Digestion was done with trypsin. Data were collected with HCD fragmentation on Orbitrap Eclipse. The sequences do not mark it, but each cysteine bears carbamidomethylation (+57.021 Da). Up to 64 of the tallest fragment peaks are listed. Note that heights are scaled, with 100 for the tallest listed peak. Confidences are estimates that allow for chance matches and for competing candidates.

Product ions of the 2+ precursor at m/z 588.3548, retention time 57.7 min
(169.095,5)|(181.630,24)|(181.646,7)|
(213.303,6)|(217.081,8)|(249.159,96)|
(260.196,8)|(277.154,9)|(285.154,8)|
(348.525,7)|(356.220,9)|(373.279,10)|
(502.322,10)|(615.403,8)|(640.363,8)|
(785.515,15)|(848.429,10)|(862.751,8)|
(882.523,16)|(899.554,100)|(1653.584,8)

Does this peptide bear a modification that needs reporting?
No, nothing to report.

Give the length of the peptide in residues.
It contains 10 residues.

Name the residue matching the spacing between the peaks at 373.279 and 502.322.
Measured gap 129.043 versus residue mass 129.043: a match to glutamate (E).

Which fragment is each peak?
249.159 a(2)
260.196 y(2)
277.154 b(2)
285.154 internal ING
356.220 internal LIE
373.279 y(3)
502.322 y(4)
615.403 y(5)
785.515 y(7)
882.523 y(8)-NH3
899.554 y(8)

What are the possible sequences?
  YINGLIELIK (confidence 99%)

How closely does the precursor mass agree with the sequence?
The m/z calculates to 588.3554, so the error is -0.9 ppm.